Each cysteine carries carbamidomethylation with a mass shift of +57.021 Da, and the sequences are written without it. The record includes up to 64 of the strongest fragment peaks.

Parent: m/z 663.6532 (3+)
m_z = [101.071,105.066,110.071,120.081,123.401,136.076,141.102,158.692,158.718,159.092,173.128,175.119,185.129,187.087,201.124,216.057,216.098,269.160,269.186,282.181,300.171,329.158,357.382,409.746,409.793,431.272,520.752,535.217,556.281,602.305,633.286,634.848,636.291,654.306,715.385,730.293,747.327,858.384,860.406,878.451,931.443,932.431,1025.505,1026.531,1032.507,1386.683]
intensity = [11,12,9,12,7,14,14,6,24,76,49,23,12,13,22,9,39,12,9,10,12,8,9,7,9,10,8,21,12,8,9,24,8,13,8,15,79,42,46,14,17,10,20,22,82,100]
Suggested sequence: SQWQAAWVTALNEEAER (near certain)
Molecular formula: C87H129N25O29
Monoisotopic mass: 1987.9388 Da
Mass error: -0.5 ppm
Share of listed intensity explained: 54%
Bond coverage: 8 of 16
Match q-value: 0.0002
Source protein: C2 domain-containing protein 2 (C2CD2, Q9Y426)
Residues the ladder does not order: S1-Q2, W3-W7, E13-E16
Ions assigned:
  101.071 imm(Q)
  159.092 imm(W)
  173.128 internal VT-CO
  175.119 y1
  185.129 internal AL
  201.124 internal VT
  216.098 b2
  633.286 y5
  654.306 b6-H2O
  730.293 y6-NH3
  747.327 y6
  858.384 b7
  860.406 y7
  931.443 y8
  1032.507 y9

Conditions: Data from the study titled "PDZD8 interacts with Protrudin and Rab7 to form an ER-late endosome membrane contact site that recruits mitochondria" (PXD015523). Derived from Homo sapiens. Sample details: strain: HCT116; material: cells; treatment: DSP crosslinking; extract: immunoprecipitation, on-bead tryptic digest. The protease here was trypsin. The data come from Q Exactive Plus. Note that fragments of known charge are reported as if singly charged.